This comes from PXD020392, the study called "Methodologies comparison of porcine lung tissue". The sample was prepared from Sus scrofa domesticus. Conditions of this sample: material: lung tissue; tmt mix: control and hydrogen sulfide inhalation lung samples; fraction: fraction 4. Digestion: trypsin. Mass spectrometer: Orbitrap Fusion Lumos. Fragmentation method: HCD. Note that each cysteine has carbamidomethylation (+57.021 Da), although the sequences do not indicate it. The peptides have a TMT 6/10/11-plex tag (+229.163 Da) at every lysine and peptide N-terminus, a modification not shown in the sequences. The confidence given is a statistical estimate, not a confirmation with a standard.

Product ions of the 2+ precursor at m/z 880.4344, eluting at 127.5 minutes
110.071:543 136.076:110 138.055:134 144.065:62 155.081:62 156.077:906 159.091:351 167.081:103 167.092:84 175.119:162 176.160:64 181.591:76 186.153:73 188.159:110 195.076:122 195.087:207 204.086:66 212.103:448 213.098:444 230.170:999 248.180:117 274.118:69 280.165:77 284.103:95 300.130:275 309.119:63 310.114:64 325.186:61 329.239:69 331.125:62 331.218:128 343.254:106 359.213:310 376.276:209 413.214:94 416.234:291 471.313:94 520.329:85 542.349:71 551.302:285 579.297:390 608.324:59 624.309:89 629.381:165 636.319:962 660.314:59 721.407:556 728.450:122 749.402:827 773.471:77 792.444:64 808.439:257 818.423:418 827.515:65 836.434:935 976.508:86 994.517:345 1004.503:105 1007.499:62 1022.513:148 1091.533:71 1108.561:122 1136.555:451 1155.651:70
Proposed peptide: EGYGLSWNPNLSGH
ID confidence: 0.99
Alternative assignments: none
Modifications: only the fixed ones
Mass error: +0.8 ppm
Matched intensity: 78%
Backbone bonds with an ion: 12 of 13
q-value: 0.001
Peptide ends: one end was not made by the enzyme
Peaks accounted for:
230.170 cleaved tag
636.319 b4
836.434 b6
156.077 y1
749.402 b5
721.407 a5
110.071 immonium H
1136.555 b8
212.103 int NP
213.098 y2
818.423 b6-H2O
579.297 b3
159.091 immonium W
994.517 a7
359.213 b1
416.234 b2
551.302 a3
300.130 y3
808.439 a6
195.087 y2-H2O
1022.513 b7
331.218 a1
1108.561 a8
136.076 immonium Y
1004.503 b7-H2O
413.214 y4
624.309 y6
274.118 int SW
325.186 int PNL
608.324 a4